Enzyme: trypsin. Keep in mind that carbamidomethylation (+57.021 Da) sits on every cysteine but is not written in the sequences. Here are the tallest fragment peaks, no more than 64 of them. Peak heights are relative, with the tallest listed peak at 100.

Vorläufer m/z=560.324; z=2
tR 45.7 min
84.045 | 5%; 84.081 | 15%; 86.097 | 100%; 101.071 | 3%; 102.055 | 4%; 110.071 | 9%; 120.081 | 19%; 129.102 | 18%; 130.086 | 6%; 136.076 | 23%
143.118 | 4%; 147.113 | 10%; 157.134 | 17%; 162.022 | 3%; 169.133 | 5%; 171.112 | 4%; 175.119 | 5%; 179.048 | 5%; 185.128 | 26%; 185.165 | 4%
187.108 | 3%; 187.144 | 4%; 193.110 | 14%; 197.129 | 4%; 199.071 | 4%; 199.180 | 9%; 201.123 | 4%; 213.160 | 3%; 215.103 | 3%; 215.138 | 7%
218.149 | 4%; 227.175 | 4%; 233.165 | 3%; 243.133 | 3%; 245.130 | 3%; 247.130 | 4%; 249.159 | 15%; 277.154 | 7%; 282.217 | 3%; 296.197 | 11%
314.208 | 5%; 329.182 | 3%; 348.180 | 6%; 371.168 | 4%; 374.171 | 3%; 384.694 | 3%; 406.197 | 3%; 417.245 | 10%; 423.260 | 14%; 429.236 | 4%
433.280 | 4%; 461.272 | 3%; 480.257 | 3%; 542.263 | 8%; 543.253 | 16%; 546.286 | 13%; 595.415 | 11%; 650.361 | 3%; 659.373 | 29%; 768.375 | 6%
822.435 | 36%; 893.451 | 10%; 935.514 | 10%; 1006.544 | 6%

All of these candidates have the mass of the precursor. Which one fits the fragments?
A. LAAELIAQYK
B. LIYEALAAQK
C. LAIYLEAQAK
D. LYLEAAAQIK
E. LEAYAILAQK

Candidate C.

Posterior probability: 99%
Marked peaks:
* 84.045 = E-H2O immonium
* 84.081 = K-NH3 immonium
* 86.097 = L/I immonium
* 101.071 = Q immonium
* 102.055 = E immonium
* 129.102 = y1-H2O
* 130.086 = y1-NH3
* 136.076 = Y immonium
* 147.113 = y1
* 157.134 = a2
* 185.128 = b2
* 201.123 = y2-NH3
* 215.138 = internal LE-CO
* 218.149 = y2
* 243.133 = internal LE
* 249.159 = internal IY-CO
* 277.154 = internal IY
* 329.182 = y3-NH3
* 406.197 = internal YLE
* 417.245 = y4
* 433.280 = a4
* 461.272 = b4
* 546.286 = y5
* 659.373 = y6
* 822.435 = y7
* 935.514 = y8
* 1006.544 = y9